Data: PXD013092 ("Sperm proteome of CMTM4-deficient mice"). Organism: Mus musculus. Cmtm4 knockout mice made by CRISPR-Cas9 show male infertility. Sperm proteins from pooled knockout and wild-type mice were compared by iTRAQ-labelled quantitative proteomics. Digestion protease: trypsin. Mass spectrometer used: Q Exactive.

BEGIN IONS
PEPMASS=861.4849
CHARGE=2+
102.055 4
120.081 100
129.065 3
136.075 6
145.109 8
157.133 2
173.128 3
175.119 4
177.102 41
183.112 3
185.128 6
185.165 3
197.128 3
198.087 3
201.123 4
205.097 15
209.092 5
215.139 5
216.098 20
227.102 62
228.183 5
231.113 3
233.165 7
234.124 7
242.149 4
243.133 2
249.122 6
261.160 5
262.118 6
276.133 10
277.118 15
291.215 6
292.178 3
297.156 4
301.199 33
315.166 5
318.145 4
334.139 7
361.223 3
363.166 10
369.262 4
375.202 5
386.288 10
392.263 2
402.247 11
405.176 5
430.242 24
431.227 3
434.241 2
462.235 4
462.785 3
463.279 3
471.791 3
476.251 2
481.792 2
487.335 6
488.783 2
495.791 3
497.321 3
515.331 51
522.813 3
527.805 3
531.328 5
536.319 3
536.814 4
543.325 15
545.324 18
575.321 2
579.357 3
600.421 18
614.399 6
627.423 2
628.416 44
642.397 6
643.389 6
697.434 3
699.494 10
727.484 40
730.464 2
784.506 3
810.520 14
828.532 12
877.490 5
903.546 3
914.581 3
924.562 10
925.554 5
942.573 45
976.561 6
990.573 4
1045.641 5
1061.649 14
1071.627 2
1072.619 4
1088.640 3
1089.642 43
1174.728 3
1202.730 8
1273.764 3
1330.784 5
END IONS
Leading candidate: LK[+144.1021]EIVTNFLAGFEP (secure)
Monoisotopic mass: 1720.9522 Da; Matched intensity: 79%; Backbone bonds with an ion: 10 of 13; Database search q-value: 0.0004; Species: Mus musculus; Measured neutral mass: 1720.955 Da
What each peak is: 102.055 -> imm. E, 120.081 -> imm. F, 129.065 -> int(AG), 145.109 -> cleaved tag, 157.133 -> int(LA-CO), 173.128 -> int(VT-CO), 177.102 -> int(GF-CO), 183.112 -> int(VT-H2O), 185.128 -> int(LA), 198.087 -> int(TN-H2O), 201.123 -> int(VT), 205.097 -> int(GF), 215.139 -> int(EI-CO), 216.098 -> int(TN), 227.102 -> y2-H2O+, 233.165 -> int(FL-CO), 234.124 -> int(NF-CO), 242.149 -> int(LAG), 243.133 -> int(EI), 249.122 -> int(FE-CO), 261.160 -> int(FL), 262.118 -> int(NF), 276.133 -> int(AGF), 277.118 -> int(FE), 297.156 -> int(VTN-H2O), 315.166 -> int(VTN), 334.139 -> int(GFE), 363.166 -> int(TNF), 369.262 -> b2-NH3+, 375.202 -> int(NFL), 386.288 -> b2+, 402.247 -> int(K[+144.1021]E), 405.176 -> int(AGFE), 462.235 -> int(VTNF), 462.785 -> b7-H2O++, 463.279 -> b7-NH3++, 471.791 -> b7++, 476.251 -> int(TNFL), 487.335 -> a3+, 497.321 -> b3-H2O+, 515.331 -> b3+, 536.319 -> b8-H2O++, 536.814 -> b8-NH3++, 545.324 -> b8++, 600.421 -> a4+, 614.399 -> int(K[+144.1021]EIV), 628.416 -> b4+, 727.484 -> b5+, 810.520 -> b6-H2O+, 828.532 -> b6+, 914.581 -> a7+, 924.562 -> b7-H2O+, 925.554 -> b7-NH3+, 942.573 -> b7+, 1061.649 -> a8+, 1071.627 -> b8-H2O+, 1072.619 -> b8-NH3+, 1089.642 -> b8+, 1174.728 -> a9+, 1202.730 -> b9+, 1273.764 -> b10+, 1330.784 -> b11+